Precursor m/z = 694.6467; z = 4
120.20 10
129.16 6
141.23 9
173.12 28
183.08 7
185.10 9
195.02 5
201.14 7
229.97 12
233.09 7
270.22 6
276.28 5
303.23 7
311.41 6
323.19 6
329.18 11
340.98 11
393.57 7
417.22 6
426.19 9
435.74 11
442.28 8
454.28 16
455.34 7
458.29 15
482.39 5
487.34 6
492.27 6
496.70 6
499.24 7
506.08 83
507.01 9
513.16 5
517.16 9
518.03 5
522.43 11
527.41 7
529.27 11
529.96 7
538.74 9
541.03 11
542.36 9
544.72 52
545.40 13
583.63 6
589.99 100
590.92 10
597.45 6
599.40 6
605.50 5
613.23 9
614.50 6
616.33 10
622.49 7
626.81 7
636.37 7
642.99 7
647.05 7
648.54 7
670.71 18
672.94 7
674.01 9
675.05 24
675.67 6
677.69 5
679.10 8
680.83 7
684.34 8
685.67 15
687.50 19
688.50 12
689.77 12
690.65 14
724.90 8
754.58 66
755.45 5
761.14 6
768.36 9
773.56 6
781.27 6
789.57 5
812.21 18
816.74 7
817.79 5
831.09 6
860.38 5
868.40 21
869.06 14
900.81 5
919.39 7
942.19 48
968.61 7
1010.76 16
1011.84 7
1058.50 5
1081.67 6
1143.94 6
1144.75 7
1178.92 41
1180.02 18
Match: DNTDAVAKELSPSVGIPAPILSIALKR (99%)
Mods: none
Molecular formula: C123H211N33O39
Calculated monoisotopic mass: 2774.5542 Da
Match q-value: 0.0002
Measured neutral mass: 2774.558 Da
Stretches of unproven order: D1-N2, T3-A5, A7-L10, G15-I16, P19-I23, A24-R27
Ion assignments:
| m/z | ion |
|---|---|
| 229.97 | b2+ |
| 487.34 | y4+ |
| 499.24 | b5-H2O+ |
| 506.08 | y9++ |
| 517.16 | b5+ |
| 529.27 | b10++ |
| 544.72 | y16+++ |
| 589.99 | y11++ |
| 616.33 | b6+ |
| 675.05 | y13++ |
| 687.50 | y6+ or b7+ |
| 724.90 | y14++ |
| 768.36 | y15++ |
| 816.74 | y16++ |
| 1010.76 | y9+ |
| 1011.84 | y9+ isotope |
| 1081.67 | y10+ |
| 1144.75 | b11+ |
| 1178.92 | y11+ |
| 1180.02 | y11+ isotope |

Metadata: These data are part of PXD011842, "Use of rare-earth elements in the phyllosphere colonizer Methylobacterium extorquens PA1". In terms of species, the sample is from Methylorubrum extorquens PA1. Recorded for this sample: strain: PA1; material: bacterial cells; setting: in planta (Arabidopsis thaliana phyllosphere). Protease used: trypsin. Data were collected with HCD fragmentation on Orbitrap Fusion. Fragment m/z values are accurate only to about 0.5.